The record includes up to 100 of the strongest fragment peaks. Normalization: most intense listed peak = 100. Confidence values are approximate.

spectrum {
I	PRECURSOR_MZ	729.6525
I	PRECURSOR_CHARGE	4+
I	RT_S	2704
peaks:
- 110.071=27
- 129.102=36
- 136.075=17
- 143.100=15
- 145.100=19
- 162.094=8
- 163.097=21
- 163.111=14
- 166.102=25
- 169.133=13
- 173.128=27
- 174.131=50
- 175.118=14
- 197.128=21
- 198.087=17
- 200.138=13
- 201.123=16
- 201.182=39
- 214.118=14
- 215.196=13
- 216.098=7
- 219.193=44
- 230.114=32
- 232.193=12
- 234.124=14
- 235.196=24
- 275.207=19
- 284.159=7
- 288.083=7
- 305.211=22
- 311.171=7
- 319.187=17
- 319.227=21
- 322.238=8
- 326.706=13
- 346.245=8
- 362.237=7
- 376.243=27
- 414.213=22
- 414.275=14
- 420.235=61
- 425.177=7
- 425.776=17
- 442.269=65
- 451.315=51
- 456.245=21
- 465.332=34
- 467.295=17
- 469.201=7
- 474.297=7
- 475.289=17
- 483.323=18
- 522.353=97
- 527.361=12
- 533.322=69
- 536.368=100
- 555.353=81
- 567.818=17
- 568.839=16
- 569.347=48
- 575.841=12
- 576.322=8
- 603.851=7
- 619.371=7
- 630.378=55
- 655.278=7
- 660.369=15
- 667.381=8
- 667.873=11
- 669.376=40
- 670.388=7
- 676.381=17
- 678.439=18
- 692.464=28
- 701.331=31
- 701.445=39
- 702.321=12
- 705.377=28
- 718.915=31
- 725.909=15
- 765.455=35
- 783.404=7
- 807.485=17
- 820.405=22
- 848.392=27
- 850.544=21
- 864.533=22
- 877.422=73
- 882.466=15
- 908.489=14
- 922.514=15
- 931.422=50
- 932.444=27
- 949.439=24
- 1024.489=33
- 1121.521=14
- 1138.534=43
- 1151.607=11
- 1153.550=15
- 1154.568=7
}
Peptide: no reliable match

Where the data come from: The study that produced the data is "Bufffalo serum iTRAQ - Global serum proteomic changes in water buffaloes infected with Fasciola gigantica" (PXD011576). Taxonomy: Bos taurus. Protease: trypsin. MS instrument: LTQ Orbitrap | fragmentation: HCD.